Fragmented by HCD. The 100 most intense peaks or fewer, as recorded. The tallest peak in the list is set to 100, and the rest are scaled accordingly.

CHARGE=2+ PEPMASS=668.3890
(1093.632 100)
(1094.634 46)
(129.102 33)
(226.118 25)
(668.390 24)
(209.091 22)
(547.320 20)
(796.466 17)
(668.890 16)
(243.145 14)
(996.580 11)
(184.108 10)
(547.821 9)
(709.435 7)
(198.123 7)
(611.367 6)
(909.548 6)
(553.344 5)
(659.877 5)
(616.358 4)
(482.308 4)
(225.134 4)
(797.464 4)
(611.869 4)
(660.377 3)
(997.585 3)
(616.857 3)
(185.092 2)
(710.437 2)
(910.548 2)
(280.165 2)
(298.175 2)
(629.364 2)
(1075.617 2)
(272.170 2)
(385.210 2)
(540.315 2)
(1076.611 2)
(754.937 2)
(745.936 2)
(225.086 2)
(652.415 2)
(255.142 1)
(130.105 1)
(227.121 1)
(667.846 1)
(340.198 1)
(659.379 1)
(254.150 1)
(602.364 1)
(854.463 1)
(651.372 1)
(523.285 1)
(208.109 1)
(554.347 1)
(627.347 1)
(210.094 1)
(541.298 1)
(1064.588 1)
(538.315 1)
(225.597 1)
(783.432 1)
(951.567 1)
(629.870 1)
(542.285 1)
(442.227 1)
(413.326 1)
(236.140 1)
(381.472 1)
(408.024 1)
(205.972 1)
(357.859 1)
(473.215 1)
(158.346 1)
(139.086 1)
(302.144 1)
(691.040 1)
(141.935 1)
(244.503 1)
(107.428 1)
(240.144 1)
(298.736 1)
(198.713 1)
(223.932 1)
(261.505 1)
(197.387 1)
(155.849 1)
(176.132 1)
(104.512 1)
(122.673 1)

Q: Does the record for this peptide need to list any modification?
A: No reportable modification.

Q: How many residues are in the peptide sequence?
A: Residue count: 13.

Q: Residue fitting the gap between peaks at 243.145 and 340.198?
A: Spacing 97.053 -> proline (P), residue mass 97.053.

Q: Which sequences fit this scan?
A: NKPSLSGVAPLPR (secure, 99%)

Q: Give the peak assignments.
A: 1093.632 y11 | 1094.634 y11+i | 226.118 b2-NH3 | 668.390 precursor²⁺ | 547.320 y11²⁺ | 796.466 y8 | 668.890 precursor²⁺+i | 243.145 b2 | 996.580 y10 | 547.821 y11²⁺+i | 709.435 y7 | 611.367 y12²⁺ | 909.548 y9 | 553.344 y5 | 659.877 precursor-NH3²⁺ | 482.308 y4 | 225.134 b2-H2O | 797.464 y8+i | 611.869 y12²⁺+i | 660.377 precursor-NH3²⁺+i | 997.585 y10+i | 185.092 int PS | 710.437 y7+i | 910.548 y9+i | 280.165 int PSL-H2O | 298.175 int PSL | 1075.617 y11-H2O | 272.170 y2 | 385.210 int PSLS | 540.315 b5 | 1076.611 y11-H2O+i | 652.415 y6 | 255.142 y2-NH3 | 227.121 b2-NH3+i | 340.198 b3 | 659.379 precursor-H2O²⁺ | 602.364 y12-H2O²⁺ | 854.463 b9 | 523.285 b5-NH3 | 554.347 y5+i | 627.347 b6 | 541.298 int PSLSGV | 538.315 y11-H2O²⁺ | 783.432 b8 | 442.227 int PSLSG

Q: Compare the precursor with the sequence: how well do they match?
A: Computed m/z 668.3908, giving -2.7 ppm error.

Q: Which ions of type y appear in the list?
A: y2, y4, y5, y6, y7, y8, y9, y10, y11 and y12.